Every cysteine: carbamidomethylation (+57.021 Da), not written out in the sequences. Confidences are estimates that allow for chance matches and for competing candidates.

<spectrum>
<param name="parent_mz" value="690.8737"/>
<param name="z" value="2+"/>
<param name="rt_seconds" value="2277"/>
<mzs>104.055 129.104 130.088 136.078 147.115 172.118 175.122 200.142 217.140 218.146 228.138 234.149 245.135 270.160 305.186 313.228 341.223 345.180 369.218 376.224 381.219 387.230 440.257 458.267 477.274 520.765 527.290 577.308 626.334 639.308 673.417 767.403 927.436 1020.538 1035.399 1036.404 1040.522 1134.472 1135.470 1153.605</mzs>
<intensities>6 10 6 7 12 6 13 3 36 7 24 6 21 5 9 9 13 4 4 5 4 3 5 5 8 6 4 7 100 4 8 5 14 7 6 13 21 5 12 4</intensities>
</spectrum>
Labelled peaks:
| m/z | ion |
|---|---|
| 147.115 | y1 +K |
| 381.219 | y3 +YA |
| 639.308 | y5 +EE |
| 767.403 | y6 +K |
| 927.436 | y7 +C |
| 1040.522 | y8 +L |
| 520.765 | y8++ |
| 1153.605 | y9 +I |
| 577.308 | y9++ |
| 228.138 | b3 +GGL |
| 341.223 | b4 +I |
| 129.104 | y1-H2O |
| 130.088 | y1-NH3 |
| 200.142 | a3 |
| 313.228 | a4 |
| 136.078 | Y immonium |
Ranked matches:
#1 GGLILCKEEYAK: confident
Cleavages seen: 7 of 11
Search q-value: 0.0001
Neutral mass: 1379.733 Da

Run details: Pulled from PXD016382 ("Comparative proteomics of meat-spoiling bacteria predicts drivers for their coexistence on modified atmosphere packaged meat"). Experimental condition: material: bacterial cells; medium: meat simulation medium; time: exponential growth phase. enzyme=trypsin. Fragmentation was carried out by HCD, with Q Exactive HF-X as the instrument.